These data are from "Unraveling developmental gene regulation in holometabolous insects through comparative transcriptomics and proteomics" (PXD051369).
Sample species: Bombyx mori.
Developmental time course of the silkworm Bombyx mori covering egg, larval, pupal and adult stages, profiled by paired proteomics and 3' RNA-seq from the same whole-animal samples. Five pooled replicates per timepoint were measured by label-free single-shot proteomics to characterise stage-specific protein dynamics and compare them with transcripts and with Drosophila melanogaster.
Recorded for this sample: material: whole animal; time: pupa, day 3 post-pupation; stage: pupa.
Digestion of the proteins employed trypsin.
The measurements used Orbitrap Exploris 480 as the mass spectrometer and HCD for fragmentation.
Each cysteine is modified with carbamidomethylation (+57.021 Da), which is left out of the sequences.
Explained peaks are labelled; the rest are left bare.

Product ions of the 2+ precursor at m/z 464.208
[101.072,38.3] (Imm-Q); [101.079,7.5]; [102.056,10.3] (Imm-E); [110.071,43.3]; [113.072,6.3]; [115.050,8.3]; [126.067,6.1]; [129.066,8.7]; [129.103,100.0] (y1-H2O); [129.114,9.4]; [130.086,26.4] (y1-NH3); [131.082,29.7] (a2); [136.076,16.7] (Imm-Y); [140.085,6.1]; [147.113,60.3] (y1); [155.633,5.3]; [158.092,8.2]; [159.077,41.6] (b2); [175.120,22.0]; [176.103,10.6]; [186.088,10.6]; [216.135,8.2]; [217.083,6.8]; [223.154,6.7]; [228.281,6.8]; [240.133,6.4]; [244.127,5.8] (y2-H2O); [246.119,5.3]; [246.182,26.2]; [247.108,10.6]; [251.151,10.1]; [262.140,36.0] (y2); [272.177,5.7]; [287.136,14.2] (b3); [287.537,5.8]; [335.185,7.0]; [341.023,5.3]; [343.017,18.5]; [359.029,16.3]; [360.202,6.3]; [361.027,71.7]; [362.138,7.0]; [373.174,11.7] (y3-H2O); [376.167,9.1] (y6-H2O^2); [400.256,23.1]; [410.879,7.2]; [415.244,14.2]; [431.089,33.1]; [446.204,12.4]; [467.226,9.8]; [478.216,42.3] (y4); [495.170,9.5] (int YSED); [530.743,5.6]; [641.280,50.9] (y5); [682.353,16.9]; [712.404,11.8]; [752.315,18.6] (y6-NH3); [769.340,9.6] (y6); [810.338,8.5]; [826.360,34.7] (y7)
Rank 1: TGQYSEDK
Estimated confidence: 0.99
Modifications: none
Calculated monoisotopic mass: 926.3981 Da